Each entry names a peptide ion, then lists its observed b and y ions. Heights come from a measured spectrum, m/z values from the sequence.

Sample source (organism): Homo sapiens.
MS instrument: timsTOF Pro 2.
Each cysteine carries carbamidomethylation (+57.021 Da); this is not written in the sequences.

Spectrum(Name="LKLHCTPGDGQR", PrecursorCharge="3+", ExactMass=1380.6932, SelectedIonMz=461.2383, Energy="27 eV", peaks=[(315.154, 42, "y6^2+"), (360.199, 100, "y3"), (532.247, 52, "y5"), (629.300, 74, "y6"), (634.812, 45, "y11^2+"), (730.348, 71, "y7"), (890.378, 54, "y8")])

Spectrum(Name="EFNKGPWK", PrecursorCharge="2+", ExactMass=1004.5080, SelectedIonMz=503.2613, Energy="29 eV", peaks=[(277.118, 23, "b2"), (333.192, 42, "y2"), (430.245, 16, "y3"), (487.266, 100, "y4"), (576.278, 27, "b5"), (615.361, 48, "y5"), (729.404, 48, "y6"), (876.473, 9, "y7")])

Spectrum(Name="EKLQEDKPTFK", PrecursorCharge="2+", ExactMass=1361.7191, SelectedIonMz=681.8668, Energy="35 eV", peaks=[(258.145, 10, "b2"), (371.229, 69, "b3"), (395.229, 8, "y3"), (492.282, 100, "y4"), (499.287, 22, "b4"), (620.377, 69, "y5"), (628.330, 20, "b5"), (735.404, 30, "y6"), (743.357, 48, "b6"), (864.446, 46, "y7"), (871.452, 10, "b7"), (992.505, 19, "y8"), (1069.552, 20, "b9"), (1105.589, 66, "y9")])